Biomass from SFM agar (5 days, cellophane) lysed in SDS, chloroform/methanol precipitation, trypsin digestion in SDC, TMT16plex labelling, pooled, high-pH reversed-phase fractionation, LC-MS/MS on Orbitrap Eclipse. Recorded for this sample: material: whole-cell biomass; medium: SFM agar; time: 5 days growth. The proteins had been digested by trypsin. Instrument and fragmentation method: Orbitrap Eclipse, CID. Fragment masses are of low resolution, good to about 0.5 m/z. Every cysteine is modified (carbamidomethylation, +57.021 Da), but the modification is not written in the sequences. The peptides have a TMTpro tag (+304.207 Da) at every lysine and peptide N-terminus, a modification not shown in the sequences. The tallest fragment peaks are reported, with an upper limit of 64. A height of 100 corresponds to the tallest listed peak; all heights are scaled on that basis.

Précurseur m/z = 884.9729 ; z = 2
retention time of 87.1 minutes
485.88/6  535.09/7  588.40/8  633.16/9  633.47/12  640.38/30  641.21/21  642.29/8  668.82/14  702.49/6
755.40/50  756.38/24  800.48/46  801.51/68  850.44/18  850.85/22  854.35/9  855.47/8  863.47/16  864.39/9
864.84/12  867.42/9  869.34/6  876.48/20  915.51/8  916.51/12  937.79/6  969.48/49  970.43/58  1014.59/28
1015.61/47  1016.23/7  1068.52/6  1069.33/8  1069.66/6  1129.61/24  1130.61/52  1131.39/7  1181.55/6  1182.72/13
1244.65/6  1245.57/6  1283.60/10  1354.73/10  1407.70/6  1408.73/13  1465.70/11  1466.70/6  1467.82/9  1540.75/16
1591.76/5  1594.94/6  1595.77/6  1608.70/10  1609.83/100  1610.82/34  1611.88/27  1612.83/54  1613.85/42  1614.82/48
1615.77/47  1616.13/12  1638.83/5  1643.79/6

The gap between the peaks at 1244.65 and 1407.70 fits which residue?
Gap of 163.05 observed, consistent with residue mass 163.06 for tyrosine (Y).

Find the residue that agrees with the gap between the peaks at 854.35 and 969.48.
The match is aspartate (D): gap 115.13, residue mass 115.03.

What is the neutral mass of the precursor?
The neutral mass is 1767.931 Da, from (m/z − 1.00728) × 2.

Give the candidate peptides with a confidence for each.
1. GYDDVDVLTAIAGR (high)

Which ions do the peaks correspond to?
y6: 588.40
b3: 640.38
b4: 755.40
b4+i: 756.38
y8: 800.48
b5: 854.35
y9: 915.51
b6: 969.48
y10: 1014.59
b7: 1068.52
y11: 1129.61
b8: 1181.55
y12: 1244.65
y13: 1407.70
b13: 1594.94
b13+i: 1595.77